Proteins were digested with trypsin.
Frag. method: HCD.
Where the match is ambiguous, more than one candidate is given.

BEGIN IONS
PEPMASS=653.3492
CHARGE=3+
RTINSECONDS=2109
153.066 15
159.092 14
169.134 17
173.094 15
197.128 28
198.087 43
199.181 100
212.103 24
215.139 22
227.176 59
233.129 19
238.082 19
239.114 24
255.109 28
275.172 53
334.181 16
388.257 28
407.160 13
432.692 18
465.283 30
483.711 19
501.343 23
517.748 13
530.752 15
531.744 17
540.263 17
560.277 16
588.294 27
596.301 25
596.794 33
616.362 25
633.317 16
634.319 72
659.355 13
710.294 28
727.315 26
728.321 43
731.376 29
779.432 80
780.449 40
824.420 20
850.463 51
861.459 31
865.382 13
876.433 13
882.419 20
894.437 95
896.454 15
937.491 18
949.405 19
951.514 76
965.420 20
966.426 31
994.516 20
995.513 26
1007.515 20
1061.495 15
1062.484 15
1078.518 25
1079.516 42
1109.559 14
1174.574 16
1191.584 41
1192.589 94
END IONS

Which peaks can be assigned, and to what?
- 275.172: y3
- 388.257: y4
- 501.343: y5
- 616.362: y6
- 779.432: y7
- 850.463: y8
- 951.514: y9
- 634.319: b5
- 731.376: b6
- 894.437: b7
- 1007.515: b8
- 876.433: b7-H2O
- 407.160: internal NYE

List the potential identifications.
KVNYEPYLTAYDLIGAK (very high, 99%)

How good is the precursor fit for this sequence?
We calculate m/z 653.3472, so the error is +3.1 ppm.